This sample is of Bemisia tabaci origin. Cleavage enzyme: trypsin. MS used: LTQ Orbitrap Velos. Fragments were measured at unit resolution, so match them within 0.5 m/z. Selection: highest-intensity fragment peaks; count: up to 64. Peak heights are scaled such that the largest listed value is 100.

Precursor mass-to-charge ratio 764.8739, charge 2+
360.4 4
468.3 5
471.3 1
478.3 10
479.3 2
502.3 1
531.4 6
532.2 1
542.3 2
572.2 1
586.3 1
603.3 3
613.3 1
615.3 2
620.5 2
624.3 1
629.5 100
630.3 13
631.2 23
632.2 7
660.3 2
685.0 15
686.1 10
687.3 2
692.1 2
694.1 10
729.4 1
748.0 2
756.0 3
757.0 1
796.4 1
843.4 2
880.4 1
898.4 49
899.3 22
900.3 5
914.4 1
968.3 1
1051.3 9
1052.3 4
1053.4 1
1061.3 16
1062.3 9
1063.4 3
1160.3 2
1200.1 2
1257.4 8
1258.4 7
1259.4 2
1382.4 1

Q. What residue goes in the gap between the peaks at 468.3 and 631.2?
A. A difference of 162.9 is observed; it matches tyrosine (Y), residue mass 163.1.

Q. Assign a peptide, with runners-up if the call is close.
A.
#1 AAEPVYPDAHPAYK | 99%

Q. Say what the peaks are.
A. 478.3 (y4) | 898.4 (y8) | 1061.3 (y9) | 531.4 (y9++) | 1257.4 (y11) | 629.5 (y11++) | 694.1 (y12++) | 468.3 (b5) | 631.2 (b6) | 843.4 (b8) | 1051.3 (b10) | 685.0 (y12-H2O++) | 603.3 (a6) | 756.0 (precursor-H2O++) | 479.3 (y4 M+1) | 632.2 (b6 M+1) | 899.3 (y8 M+1) | 1052.3 (b10 M+1) | 1062.3 (y9 M+1) | 1258.4 (y11 M+1)

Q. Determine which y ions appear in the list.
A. y4, y8, y9, y11 and y12.

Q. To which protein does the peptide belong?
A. Cuticular protein (BEMITA_LOCUS4207, A0A9P0F1Y2), residues 98 to 111.